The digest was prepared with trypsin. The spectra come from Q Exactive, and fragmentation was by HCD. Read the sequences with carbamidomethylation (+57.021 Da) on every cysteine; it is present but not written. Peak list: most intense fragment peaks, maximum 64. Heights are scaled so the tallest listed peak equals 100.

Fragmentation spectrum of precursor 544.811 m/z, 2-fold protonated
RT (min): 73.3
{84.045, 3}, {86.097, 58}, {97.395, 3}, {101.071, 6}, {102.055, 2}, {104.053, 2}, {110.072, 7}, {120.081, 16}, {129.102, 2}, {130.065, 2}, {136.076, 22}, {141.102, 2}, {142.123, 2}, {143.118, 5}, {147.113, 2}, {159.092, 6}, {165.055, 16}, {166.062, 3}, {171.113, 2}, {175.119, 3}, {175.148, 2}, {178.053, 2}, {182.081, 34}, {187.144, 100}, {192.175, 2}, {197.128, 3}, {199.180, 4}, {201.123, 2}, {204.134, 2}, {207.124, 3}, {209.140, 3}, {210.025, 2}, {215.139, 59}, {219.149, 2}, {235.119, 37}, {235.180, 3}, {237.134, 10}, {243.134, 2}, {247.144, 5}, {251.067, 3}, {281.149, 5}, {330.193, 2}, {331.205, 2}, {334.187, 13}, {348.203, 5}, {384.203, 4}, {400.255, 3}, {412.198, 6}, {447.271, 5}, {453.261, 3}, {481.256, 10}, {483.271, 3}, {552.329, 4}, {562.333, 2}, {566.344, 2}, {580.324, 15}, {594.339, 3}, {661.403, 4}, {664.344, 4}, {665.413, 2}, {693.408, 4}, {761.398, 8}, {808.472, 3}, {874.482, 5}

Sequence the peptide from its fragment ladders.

Taking the precursor at m/z 544.811 with its charge of 2+, we get a neutral mass of 1087.607 Da.

y ions: C-terminus first, starting mass water plus a proton (19.018):
y1 182.081: +163.063 = Y
y2 281.149: +99.068 = V
y ion 664.344: +383.195 = a gap that this step does not resolve
y ion 761.398: +97.054 = P
y ion 874.482: +113.084 = L/I
Remaining mass between the last y ion and MH+: 214.13 = a gap (could be L/I + T, in either order)

b ions read from the N-terminal end; the starting point is a proton (1.007):
b2 215.139: +214.132 = a gap (could be L/I + T, in either order)
b ion 562.333: +347.194 = a gap that this step does not resolve
b ion 661.403: +99.070 = V
b ion 808.472: +147.069 = F
Final b -> MH+ less water: 262.13 = a gap (could be V + Y, in either order)

Between the cleavages of b 562.333 and y 664.344, by the precursor mass: 137.05 = H

What the steps support is {214.132}LPHVFVY; they leave the rest open. Leu and Ile weigh the same, so both are written L.

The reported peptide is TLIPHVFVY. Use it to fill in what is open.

214.132 Da is TL, whose residues add up to 214.132.
Total: 1087.607 Da calculated, 1087.607 Da from the precursor.

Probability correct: 99%
Assignments: a2+ = 187.144, b2+ = 215.139, immonium L/I = 86.097, internal PH = 235.119, y1+ = 182.081, immonium Y = 136.076, immonium F = 120.081, internal PHVFV = 580.324, internal PHV = 334.187, internal PHVF = 481.256, internal HV = 237.134, y6+ = 761.398, immonium H = 110.072, y2+ = 281.149, y7+ = 874.482, internal IPHV = 447.271, internal IPH = 348.203, internal VF = 247.144, y5+ = 664.344, b6+ = 661.403, internal HVF = 384.203, internal HV-CO = 209.140, internal PH-CO = 207.124, internal HVFV = 483.271, b7+ = 808.472, b2-H2O+ = 197.128, internal VF-CO = 219.149, b5+ = 562.333, b6++ = 331.205